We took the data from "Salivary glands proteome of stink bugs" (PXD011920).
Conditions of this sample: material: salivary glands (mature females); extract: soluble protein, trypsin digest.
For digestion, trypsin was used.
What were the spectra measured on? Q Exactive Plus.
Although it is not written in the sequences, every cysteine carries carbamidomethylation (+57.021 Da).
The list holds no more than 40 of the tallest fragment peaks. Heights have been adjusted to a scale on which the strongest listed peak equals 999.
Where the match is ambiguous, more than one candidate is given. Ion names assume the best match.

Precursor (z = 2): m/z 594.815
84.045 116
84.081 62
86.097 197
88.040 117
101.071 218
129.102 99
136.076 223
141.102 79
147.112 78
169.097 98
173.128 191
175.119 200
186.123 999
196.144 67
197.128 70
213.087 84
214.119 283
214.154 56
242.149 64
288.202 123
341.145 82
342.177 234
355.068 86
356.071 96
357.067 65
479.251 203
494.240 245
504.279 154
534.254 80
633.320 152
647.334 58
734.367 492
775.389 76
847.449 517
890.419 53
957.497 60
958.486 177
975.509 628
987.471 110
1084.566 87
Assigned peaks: 84.045 immonium E-H2O, 86.097 immonium L/I, 101.071 immonium Q, 175.119 y(1), 186.123 a(2), 214.119 b(2), 214.154 internal-QL-CO, 242.149 internal-QL, 288.202 y(2), 342.177 b(3), 479.251 y(8)-H2O(2+), 504.279 y(4), 633.320 y(5), 734.367 y(6), 847.449 y(7), 957.497 y(8)-H2O, 958.486 y(8)-NH3, 975.509 y(8)
Best hit: NVQLTESEIR
Confidence in the match: 0.99
Other candidates: none found
Theoretical neutral mass: 1187.6146 Da | Explained intensity: 69% | Bond coverage: 7 of 9 | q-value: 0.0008 | Observed mass: 1187.615 Da | Residues the ladder does not order: N1-V2, S7-E8